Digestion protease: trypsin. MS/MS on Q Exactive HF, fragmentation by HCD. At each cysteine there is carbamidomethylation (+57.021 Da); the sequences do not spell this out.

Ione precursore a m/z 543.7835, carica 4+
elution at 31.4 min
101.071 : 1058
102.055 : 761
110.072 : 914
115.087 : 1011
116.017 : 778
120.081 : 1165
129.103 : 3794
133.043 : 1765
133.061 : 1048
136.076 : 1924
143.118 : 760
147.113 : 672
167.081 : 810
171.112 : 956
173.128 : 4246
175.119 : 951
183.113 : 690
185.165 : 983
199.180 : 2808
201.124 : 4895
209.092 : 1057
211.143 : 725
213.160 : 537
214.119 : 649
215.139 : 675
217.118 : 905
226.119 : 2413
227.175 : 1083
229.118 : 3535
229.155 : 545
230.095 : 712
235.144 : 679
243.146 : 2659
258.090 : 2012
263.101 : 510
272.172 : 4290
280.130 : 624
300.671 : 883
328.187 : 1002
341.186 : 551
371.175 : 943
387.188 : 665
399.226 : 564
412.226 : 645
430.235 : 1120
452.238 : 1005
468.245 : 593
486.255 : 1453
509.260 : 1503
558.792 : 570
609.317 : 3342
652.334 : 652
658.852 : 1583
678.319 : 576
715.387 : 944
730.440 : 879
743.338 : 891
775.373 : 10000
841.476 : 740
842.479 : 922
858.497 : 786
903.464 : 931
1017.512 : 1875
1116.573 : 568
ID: VEVASPCLVTVNKPNYEPR (very high)
Mods: only the fixed ones; Precursor mass error: +0.2 ppm; Matched intensity: 61%; Cleavages seen: 14 of 18; Precursor neutral mass: 2171.105 Da; Stretches of unproven order: V1-E2, P6-C7, N15-E17
Peak assignments:
175.119 → y1 +R
272.172 → y2 +P
678.319 → y5 +NYE
775.373 → y6 +P
903.464 → y7 +K
452.238 → y7^2
1017.512 → y8 +N
509.260 → y8^2
1116.573 → y9 +V
558.792 → y9^2
609.317 → y10^2 +T
658.852 → y11^2 +V
715.387 → y12^2 +L
229.118 → b2 +VE
328.187 → b3 +V
399.226 → b4 +A
486.255 → b5 +S
743.338 → b7 +PC
468.245 → b5-H2O
201.124 → a2
143.118 → VA-CO internal
171.112 → VA internal
185.165 → LV-CO internal
213.160 → LV internal
214.119 → VN internal
230.095 → PC-CO internal
243.146 → NK internal
258.090 → PC internal
371.175 → PCL internal
387.188 → EVAS internal
102.055 → E immonium
133.043 → C(cam) immonium
136.076 → Y immonium